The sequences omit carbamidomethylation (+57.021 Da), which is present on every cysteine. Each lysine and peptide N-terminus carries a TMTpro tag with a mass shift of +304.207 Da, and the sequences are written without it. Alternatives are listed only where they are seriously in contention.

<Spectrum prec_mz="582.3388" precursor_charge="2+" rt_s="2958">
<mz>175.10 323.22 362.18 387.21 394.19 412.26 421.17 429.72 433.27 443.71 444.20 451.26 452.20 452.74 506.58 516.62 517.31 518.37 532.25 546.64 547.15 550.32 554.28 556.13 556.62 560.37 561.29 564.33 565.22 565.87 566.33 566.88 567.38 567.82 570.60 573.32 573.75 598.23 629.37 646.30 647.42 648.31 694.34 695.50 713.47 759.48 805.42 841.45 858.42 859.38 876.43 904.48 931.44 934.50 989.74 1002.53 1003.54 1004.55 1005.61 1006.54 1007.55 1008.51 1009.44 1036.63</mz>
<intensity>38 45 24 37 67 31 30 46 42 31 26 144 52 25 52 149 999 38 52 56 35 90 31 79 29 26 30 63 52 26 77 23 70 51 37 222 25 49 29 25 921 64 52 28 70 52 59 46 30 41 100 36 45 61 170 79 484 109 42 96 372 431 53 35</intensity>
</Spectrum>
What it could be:
1) GAVDASALR (confidence 99%)
Modified residues: only the fixed ones; Molecular formula: C43[13C]7H87N13[15N]2O16; Precursor error: -0.0 ppm; Share of listed intensity explained: 44%; Residues whose order the peaks leave open: A5-S6
Fragment annotation:
y(1): 175.10
b(1): 362.18
b(2): 433.27
y(5): 517.31
y(5) isotope: 518.37
b(3): 532.25
p-H2O++: 573.32
b(4)-H2O: 629.37
b(4): 647.42
b(4) isotope: 648.31
y(7)-H2O: 713.47
b(6): 805.42
b(7)-H2O: 858.42
b(7): 876.43
b(8): 989.74

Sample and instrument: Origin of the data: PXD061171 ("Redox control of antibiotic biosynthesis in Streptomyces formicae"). Origin (species): Streptomyces formicae. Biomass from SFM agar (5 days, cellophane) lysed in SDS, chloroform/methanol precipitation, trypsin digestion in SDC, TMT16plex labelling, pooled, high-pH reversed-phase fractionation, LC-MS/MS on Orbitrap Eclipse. The sample: material: whole-cell biomass; medium: SFM agar; time: 5 days growth. enzyme=trypsin. Instrument: Orbitrap Eclipse (fragmentation by CID). Expect fragment mass errors of up to 0.5 m/z.